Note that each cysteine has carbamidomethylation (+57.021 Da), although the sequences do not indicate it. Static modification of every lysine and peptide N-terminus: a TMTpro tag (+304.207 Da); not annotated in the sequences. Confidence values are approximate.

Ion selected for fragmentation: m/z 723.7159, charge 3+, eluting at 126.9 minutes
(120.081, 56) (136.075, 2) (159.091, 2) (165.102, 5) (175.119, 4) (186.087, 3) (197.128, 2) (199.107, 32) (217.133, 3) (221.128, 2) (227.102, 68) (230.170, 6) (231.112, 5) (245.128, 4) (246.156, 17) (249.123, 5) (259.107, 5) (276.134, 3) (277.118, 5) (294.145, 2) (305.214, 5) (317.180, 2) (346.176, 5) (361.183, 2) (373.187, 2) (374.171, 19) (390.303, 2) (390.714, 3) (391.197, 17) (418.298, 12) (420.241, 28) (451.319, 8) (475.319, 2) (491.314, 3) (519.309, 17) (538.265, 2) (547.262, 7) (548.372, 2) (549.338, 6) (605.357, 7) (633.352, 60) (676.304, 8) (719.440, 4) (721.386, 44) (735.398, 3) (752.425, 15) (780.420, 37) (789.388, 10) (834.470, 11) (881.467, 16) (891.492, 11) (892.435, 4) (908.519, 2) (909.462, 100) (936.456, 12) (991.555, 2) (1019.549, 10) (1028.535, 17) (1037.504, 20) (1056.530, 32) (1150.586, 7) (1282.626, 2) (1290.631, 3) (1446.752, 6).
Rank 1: LMGDLGQLTFLEWDAR
Confidence: firm, 99%
PTMs: only the fixed ones | Formula: C92[13C]7H154N22[15N]2O28S | Calculated monoisotopic mass: 2168.1261 Da | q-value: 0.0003 | Protein match: NADH dehydrogenase [ubiquinone] 1 alpha subcomplex subunit 9, mitochondrial (Ndufa9, Q9DC69) | Species: Mus musculus | Measured neutral mass: 2168.126 Da
Assignments: [(120.081, "immonium F"), (159.091, "immonium W"), (175.119, "y1"), (246.156, "y2"), (305.214, "whole tag"), (361.183, "y3"), (390.303, "a1"), (418.298, "b1"), (547.262, "y4"), (549.338, "b2"), (676.304, "y5"), (721.386, "b4"), (789.388, "y6"), (834.470, "b5"), (891.492, "b6"), (936.456, "y7"), (991.555, "a7"), (1019.549, "b7"), (1037.504, "y8"), (1150.586, "y9")]

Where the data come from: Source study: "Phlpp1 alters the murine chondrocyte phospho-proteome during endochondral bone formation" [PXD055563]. Source species: Mus musculus. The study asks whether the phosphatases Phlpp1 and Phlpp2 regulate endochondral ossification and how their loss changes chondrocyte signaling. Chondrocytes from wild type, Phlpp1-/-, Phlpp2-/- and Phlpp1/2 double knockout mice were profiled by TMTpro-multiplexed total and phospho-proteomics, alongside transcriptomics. Recorded for this sample: material: chondrocytes; extract: total protein (unenriched); fraction: 01. Digestion was done with trypsin. The instrument used was Orbitrap Fusion Lumos.